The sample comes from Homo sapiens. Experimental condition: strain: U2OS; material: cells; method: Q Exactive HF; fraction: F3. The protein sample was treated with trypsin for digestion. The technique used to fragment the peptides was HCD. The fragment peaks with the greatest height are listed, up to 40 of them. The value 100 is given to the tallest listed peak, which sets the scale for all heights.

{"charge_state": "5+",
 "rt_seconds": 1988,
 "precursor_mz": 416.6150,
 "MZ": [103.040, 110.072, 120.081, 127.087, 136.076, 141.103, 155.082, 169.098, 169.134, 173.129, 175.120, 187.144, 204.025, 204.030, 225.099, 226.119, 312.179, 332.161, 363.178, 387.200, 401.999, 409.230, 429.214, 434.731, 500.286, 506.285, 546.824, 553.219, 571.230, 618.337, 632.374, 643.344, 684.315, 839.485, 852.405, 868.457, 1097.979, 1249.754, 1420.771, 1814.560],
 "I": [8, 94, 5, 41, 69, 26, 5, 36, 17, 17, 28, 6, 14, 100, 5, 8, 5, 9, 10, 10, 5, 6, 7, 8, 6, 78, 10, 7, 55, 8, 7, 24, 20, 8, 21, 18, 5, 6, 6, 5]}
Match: HSMTNLPAYPVPQHPPHR - very strong
PTMs: none; Formula: C93H139N29O24S; Intensity explained: 65%; Bond coverage: 10 of 17; Protein: Probable E3 ubiquitin-protein ligase DTX2 (DTX2, Q86UW9); Protein positions: 216-233; Organism: Homo sapiens; Observed mass: 2078.039 Da; Order taken from the database: H1-S2, M3-N5, P7-A8, Y9-V11, P12-Q13
Peak annotations: immonium H = 110.072 | immonium Y = 136.076 | int PA-CO = 141.103 | int PA = 169.098 | y1 = 175.120 | b2 = 225.099 | int PQ = 226.119 | y2 = 312.179 | int PAY = 332.161 | int PQH = 363.178 | y3 = 409.230 | int PAYP = 429.214 | y7^2 = 434.731 | y4 = 506.285 | b5-H2O = 553.219 | b5 = 571.230 | y5 = 643.344 | b6 = 684.315 | b8 = 852.405 | y7 = 868.457